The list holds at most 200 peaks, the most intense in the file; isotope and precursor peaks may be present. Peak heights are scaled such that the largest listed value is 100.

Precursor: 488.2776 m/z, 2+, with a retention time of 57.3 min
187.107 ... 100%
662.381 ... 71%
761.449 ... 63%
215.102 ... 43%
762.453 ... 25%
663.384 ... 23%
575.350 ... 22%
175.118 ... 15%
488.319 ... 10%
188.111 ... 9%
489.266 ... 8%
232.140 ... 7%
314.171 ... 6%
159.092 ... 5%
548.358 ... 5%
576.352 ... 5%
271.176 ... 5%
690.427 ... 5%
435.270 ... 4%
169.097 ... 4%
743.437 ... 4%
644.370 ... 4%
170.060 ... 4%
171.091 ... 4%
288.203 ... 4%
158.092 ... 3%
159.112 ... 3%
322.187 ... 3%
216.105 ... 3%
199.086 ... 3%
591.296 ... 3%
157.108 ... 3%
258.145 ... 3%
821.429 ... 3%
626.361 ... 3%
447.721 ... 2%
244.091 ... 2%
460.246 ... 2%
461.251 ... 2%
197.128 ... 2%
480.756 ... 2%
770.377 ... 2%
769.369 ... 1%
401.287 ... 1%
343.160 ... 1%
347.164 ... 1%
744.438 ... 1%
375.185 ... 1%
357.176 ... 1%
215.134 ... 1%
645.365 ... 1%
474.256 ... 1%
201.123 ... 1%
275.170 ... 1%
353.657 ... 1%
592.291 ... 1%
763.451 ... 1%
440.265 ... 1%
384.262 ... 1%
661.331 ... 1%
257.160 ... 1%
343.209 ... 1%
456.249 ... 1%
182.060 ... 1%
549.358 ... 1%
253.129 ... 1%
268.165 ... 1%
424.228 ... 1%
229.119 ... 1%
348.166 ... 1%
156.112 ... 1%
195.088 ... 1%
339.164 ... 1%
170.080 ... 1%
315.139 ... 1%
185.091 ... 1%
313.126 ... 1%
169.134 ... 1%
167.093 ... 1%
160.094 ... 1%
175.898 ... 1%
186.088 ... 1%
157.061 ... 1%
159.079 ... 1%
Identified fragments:
  175.118 y1+
  288.203 y2+
  401.287 y3+
  575.350 y5+
  662.381 y6+
  761.449 y7+
  215.102 b2+
  314.171 b3+
  157.108 y1-H2O+
  158.092 y1-NH3+
  271.176 y2-NH3+
  384.262 y3-NH3+
  644.370 y6-H2O+
  743.437 y7-H2O+
  187.107 a2+
  201.123 internal SI
  375.185 internal SSSI
  188.111 a2+ isotope
  216.105 b2+ isotope
  576.352 y5+ isotope
  663.384 y6+ isotope
  744.438 y7-H2O+ isotope
  762.453 y7+ isotope
  763.451 y7+ 2nd isotope
Best hit: DVVSSSIIR (99%)
PTMs: none
Theoretical neutral mass: 974.5397 Da
Error: +1.0 ppm
Bond coverage: 6 of 8
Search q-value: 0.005
Neutral mass: 974.541 Da
Order taken from the database: D1-V2

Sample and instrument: The sample was taken from Nitrospira marina Nb-295. Nitrospira marina Nb-295 genome was analysed and its physiology tested; the proteome was compared between cultures grown at atmospheric O2 (~200 µM) and O2-limiting conditions (~5.6 µM). Cells were harvested in exponential growth from replicate cultures of each treatment and analysed by shotgun proteomics with spectral counting. Conditions of this sample: strain: Nb-295; material: cells. enzyme=trypsin. The peptides were measured on Q Exactive.